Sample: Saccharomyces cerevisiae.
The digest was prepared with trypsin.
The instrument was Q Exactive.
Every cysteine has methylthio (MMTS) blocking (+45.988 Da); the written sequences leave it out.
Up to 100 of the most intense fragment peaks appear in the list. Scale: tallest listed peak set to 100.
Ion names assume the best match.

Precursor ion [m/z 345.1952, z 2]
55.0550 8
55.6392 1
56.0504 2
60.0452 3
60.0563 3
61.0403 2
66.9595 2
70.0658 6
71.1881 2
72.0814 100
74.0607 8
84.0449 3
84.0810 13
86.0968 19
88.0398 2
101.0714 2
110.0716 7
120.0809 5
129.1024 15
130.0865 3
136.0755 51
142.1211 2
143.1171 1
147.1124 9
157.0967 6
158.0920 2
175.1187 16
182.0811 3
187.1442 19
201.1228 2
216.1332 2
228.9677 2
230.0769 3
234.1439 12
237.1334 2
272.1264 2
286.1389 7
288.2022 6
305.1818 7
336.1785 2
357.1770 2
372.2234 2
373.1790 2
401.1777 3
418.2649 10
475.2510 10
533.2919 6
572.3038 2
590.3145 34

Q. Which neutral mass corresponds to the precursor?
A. Result 688.376 Da; calc: (m/z − 1.00728) × 2.

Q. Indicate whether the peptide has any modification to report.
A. Modifications to report: none.

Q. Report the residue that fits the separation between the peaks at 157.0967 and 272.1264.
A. A gap of 115.0297 fits aspartate (D), residue mass 115.0269.

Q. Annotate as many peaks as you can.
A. y1+ = 147.1124 | y2+ = 234.1439 | y3+ = 305.1818 | y4+ = 418.2649 | y5+ = 533.2919 | y6+ = 590.3145 | b2+ = 157.0967 | b3+ = 272.1264 | y1-NH3+ = 130.0865 | y2-H2O+ = 216.1332 | y4-NH3++ = 201.1228 | y6-H2O+ = 572.3038 | a2+ = 129.1024 | int GDI = 286.1389 | int GDIA = 357.1770 | imm(S) = 60.0452 | imm(V) = 72.0814 | imm(K-NH3) = 84.0810 | imm(L/I) = 86.0968 | imm(D) = 88.0398

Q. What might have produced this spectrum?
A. VGDIASK
Confidence: 99%

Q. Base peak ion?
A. Ion: imm(V). m/z: 72.0814. Corresponds to the immonium ion of valine.

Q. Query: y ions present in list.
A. y1, y2, y3, y4, y5 and y6.

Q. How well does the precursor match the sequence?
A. Theory gives m/z 345.1951; the error is then +0.4 ppm.